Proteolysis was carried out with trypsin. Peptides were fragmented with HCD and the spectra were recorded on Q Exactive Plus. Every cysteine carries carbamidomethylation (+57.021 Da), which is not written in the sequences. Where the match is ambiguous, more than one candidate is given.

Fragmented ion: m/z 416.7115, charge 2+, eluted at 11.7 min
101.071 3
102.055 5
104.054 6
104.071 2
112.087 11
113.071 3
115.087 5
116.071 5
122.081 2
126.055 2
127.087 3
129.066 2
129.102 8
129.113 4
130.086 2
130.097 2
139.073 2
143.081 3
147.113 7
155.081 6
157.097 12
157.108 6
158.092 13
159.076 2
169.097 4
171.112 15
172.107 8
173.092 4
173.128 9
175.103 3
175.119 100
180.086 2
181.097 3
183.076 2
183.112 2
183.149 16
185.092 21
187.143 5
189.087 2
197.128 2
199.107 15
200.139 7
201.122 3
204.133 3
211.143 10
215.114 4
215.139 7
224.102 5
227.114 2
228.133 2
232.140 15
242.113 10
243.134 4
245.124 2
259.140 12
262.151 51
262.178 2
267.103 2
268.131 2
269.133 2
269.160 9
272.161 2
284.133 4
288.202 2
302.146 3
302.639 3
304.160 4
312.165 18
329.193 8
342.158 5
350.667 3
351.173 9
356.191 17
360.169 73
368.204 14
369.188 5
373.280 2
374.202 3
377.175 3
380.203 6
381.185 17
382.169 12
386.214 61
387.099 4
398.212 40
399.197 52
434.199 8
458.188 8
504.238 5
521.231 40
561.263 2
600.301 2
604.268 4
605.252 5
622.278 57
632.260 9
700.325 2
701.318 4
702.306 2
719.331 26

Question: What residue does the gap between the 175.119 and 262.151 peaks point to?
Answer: gap=87.032; residue=serine (S); residue mass=87.032

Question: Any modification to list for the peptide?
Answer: No, none.

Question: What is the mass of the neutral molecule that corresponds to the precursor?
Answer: Neutral mass = 2 × (m/z − 1.00728) = 831.408 Da.

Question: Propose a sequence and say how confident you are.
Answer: LPTSGDSR - very strong

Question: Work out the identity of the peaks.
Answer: 175.12 = y1 | 262.15 = y2 | 377.18 = y3 | 434.20 = y4 | 521.23 = y5 | 622.28 = y6 | 719.33 = y7 | 360.17 = y7++ | 211.14 = b2 | 157.11 = y1-H2O | 158.09 = y1-NH3 | 245.12 = y2-NH3 | 604.27 = y6-H2O | 605.25 = y6-NH3 | 302.64 = y6-H2O++ | 701.32 = y7-H2O | 702.31 = y7-NH3 | 183.15 = a2 | 171.11 = internal PT-CO | 181.10 = internal PT-H2O | 189.09 = internal TS | 199.11 = internal PT | 458.19 = internal PTSGD | 112.09 = imm. R-NH3 | 129.11 = imm. R

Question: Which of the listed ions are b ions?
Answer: b2.

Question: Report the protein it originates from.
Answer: Uncharacterized protein (AXG93_815s1090, A0A176W049), residues 36 to 43.

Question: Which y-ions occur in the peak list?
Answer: y1, y2, y3, y4, y5, y6 and y7.